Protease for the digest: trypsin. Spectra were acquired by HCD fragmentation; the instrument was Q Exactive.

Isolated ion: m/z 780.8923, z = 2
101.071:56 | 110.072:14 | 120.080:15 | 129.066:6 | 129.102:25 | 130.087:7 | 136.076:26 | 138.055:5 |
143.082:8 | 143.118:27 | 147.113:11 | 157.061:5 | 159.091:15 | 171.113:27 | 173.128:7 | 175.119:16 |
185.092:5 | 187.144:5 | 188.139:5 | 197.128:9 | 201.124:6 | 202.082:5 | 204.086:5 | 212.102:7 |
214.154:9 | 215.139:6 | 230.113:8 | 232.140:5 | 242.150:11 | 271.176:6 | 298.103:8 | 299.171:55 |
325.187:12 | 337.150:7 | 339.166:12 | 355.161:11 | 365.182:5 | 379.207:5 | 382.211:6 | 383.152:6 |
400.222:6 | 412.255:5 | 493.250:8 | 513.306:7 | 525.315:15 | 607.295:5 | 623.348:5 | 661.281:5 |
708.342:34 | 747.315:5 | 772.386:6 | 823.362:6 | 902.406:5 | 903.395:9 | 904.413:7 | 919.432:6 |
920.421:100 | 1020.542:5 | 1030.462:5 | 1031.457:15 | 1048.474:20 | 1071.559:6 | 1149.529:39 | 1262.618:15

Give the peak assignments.
y8 = 920.421 | Imm-Q = 101.071 | b3 = 299.171 | y10 = 1149.529 | y6 = 708.342 | a2 = 143.118 | b2 = 171.113 | y9 = 1048.474 | y1 = 175.119 | y11 = 1262.618 | Imm-F = 120.080 | y9-17 = 1031.457 | int LQ = 242.150 | int LQ-28 = 214.154 | y8-17 = 903.395 | int LT-18 = 197.128 | int TQ = 230.113 | y4 = 493.250 | int TQ-18 = 212.102 | b5 = 513.306 | int LT = 215.139 | a3 = 271.176 | y7 = 823.362 | precursor-17^2 = 772.386 | b4 = 412.255 | y8-18 = 902.406 | y9-18 = 1030.462 | int LT-28 = 187.144 | y2 = 232.140 | y3 = 379.207 | y5 = 607.295 | b6-18 = 623.348

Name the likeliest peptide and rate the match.
GLQLTQPN[+0.9840]TNNFGR
Estimated confidence: secure, 98%

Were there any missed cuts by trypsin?
It has none.

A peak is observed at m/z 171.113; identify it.
The signal at m/z 171.113 corresponds to b2, namely the first 2 residues (GL), charge 1+.

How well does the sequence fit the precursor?
The theoretical value, m/z 780.8919, yields a relative error of +0.5 ppm.